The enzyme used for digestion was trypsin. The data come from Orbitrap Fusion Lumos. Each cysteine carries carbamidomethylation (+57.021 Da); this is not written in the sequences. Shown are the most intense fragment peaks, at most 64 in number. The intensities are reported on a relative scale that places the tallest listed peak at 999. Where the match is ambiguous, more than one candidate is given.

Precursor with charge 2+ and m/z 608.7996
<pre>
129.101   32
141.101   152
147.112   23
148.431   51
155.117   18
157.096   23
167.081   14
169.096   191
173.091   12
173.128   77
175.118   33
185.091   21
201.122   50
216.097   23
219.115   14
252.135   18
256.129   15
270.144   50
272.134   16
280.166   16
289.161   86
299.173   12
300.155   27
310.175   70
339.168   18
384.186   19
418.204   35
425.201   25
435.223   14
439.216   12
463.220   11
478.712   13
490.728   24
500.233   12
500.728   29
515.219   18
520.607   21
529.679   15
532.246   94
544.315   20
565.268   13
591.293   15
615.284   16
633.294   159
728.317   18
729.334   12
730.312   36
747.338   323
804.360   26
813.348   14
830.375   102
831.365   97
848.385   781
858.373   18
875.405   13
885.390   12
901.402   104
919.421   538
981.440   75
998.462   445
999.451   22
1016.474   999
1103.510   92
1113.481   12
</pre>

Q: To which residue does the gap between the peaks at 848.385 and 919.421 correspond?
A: The gap is 71.036, which matches alanine (A), residue mass 71.037.

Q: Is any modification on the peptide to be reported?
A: No modifications to list.

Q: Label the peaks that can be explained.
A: 175.118 y1 +R, 289.161 y2 +N, 418.204 y3 +E, 532.246 y4 +N, 633.294 y5 +T, 747.338 y6 +N, 848.385 y7 +T, 919.421 y8 +A, 1016.474 y9 +P, 1103.510 y10 +S, 201.122 b2 +LS, 272.134 y2-NH3, 515.219 y4-NH3, 615.284 y5-H2O, 730.312 y6-NH3, 830.375 y7-H2O, 831.365 y7-NH3, 998.462 y9-H2O, 999.451 y9-NH3, 500.233 y9-NH3^2, 280.166 b3-H2O, 173.128 a2, 141.101 int PA-CO, 157.096 int SP-CO, 167.081 int SP-H2O, 169.096 int PA, 173.091 int AT, 185.091 int SP, 216.097 int TN, 252.135 int PAT-H2O, 256.129 int SPA, 270.144 int PAT, 384.186 int PATN

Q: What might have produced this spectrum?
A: LSPATNTNENR [99%]

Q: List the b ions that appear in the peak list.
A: b2.